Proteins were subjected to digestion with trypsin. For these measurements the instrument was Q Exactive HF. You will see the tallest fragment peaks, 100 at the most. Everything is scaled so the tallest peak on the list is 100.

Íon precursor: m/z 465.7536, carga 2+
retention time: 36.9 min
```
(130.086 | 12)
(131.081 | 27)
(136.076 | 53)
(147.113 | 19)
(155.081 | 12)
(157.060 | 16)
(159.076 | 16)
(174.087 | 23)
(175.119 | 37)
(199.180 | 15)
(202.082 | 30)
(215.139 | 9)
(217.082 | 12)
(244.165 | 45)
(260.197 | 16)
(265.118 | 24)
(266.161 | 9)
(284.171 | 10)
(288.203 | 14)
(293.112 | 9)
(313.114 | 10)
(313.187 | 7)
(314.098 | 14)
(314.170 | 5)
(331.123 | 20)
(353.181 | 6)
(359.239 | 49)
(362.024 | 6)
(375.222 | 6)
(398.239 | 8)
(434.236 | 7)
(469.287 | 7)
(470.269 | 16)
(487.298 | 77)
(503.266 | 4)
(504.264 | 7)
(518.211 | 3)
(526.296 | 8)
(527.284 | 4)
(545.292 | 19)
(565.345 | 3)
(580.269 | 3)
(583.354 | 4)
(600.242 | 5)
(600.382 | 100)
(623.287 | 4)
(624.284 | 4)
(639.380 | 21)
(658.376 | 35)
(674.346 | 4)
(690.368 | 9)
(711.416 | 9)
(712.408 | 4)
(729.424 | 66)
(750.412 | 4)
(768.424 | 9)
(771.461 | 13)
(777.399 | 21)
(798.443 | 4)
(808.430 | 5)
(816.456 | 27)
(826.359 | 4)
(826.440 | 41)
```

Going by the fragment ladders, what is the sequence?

At charge 2+, a precursor m/z of 465.7536 gives a neutral mass of 929.493 Da.

y ladder as read from the C-terminus, with water plus a proton (19.018) as the base:
y1 175.119: +156.101 = R
y2 288.203: +113.084 = L/I
y3 359.239: +71.036 = A
y4 487.298: +128.059 = Q
y5 600.382: +113.084 = L/I
y6 729.424: +129.042 = E
y7 816.456: +87.032 = S
From the final y ion to the full peptide (MH+): 114.04 = N

The b series goes from the N-terminus, and its starting value is a proton (1.007):
b2 202.082: +201.075 = a gap, perhaps N + S
b3 331.123: +129.041 = E

The sequence assigned to this spectrum is NSELQALR, and its computed mass is 929.493 Da. Note that the steps do not separate L from I.

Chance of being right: 99%
What each peak is:
- a2, 174.087
- y1, 175.119
- b2, 202.082
- int(SE), 217.082
- y2, 288.203
- b3-H2O, 313.114
- int(LQA), 313.187
- b3-NH3, 314.098
- b3, 331.123
- y3, 359.239
- y4-H2O, 469.287
- y4-NH3, 470.269
- y4, 487.298
- y5-NH3, 583.354
- y5, 600.382
- y6-H2O, 711.416
- y6, 729.424
- y7-H2O, 798.443
- y7, 816.456